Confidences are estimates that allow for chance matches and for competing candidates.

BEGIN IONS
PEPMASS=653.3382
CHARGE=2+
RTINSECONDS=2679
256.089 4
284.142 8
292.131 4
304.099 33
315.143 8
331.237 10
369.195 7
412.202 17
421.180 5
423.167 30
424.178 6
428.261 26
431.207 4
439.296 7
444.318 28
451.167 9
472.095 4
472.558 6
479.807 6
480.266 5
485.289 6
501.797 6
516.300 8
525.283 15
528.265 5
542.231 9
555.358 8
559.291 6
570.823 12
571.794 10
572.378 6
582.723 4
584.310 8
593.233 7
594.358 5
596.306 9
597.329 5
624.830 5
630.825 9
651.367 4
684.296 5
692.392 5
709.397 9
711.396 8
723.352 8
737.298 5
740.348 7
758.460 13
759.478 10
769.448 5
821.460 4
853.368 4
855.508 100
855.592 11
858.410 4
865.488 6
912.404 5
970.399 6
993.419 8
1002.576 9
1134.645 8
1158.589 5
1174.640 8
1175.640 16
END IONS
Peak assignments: 331.237 y3; 444.318 y4; 572.378 y5; 758.460 y6; 855.508 y7; 428.261 y7^2; 1002.576 y8; 501.797 y8^2; 1174.640 y10; 304.099 b3; 451.167 b4; 555.358 y5-NH3; 412.202 int. PWQ; 431.207 int. FPW; 525.283 int. PWQI
ID: MGDFPWQIAIK
Posterior probability: 0.99
Close rivals: none close
PTMs: none; Molecular formula: C62H92N14O15S; Calculated mass: 1304.6587 Da; Mass error: +2.4 ppm; Cleavages seen: 7 of 10; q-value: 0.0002; Order taken from the database: G2-D3, A9-K11

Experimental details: Organism(s): Ovis aries. Proteins were digested with trypsin. The mass spectrometer used for acquisition was timsTOF Pro.